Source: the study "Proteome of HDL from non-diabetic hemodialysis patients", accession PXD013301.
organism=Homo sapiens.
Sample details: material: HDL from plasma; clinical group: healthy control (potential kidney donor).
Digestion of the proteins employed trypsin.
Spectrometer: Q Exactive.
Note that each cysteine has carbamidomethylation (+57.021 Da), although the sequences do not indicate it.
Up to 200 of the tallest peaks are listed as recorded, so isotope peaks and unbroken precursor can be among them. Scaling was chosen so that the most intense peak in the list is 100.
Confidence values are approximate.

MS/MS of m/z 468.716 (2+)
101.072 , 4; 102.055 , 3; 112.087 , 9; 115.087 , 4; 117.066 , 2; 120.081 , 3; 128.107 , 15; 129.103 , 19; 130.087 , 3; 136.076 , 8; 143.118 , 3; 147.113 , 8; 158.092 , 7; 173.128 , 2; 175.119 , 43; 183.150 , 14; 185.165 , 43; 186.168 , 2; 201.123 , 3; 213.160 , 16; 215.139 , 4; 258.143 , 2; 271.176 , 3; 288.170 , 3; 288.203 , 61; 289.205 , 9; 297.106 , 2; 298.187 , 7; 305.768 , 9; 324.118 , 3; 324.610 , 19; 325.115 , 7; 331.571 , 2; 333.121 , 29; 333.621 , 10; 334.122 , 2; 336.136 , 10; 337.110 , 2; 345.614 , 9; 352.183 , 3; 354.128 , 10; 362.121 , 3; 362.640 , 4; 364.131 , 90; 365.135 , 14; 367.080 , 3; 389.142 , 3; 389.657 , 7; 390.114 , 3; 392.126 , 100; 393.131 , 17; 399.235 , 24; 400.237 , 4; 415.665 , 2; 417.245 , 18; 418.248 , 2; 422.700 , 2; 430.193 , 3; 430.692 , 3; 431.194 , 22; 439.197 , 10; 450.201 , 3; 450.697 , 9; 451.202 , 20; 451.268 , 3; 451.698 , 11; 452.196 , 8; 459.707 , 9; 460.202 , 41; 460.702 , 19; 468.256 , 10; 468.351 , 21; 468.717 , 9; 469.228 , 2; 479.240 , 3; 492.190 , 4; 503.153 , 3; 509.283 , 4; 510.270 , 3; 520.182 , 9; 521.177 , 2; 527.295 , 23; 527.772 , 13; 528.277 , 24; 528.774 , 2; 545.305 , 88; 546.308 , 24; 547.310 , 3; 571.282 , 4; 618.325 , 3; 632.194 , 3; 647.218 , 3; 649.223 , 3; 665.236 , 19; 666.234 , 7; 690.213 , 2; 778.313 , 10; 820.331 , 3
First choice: EMMEQIR - 0.70
Matched peaks: 175.119 (y1) | 288.203 (y2) | 545.305 (y4) | 392.126 (b3) | 521.177 (b4) | 649.223 (b5) | 158.092 (y1-NH3) | 271.176 (y2-NH3) | 399.235 (y3-NH3) | 527.295 (y4-H2O) | 528.277 (y4-NH3) | 503.153 (b4-H2O) | 632.194 (b5-NH3) | 102.055 (a1) | 364.131 (a3) | 459.707 (p-H2O++) | 460.202 (p-NH3++) | 468.717 (p++) | 101.072 (imm Q) | 112.087 (imm R-NH3) | 289.205 (y2 13C) | 365.135 (a3 13C) | 393.131 (b3 13C) | 400.237 (y3-NH3 13C) | 460.702 (p-NH3++ 13C) | 546.308 (y4 13C) | 547.310 (y4 13C2)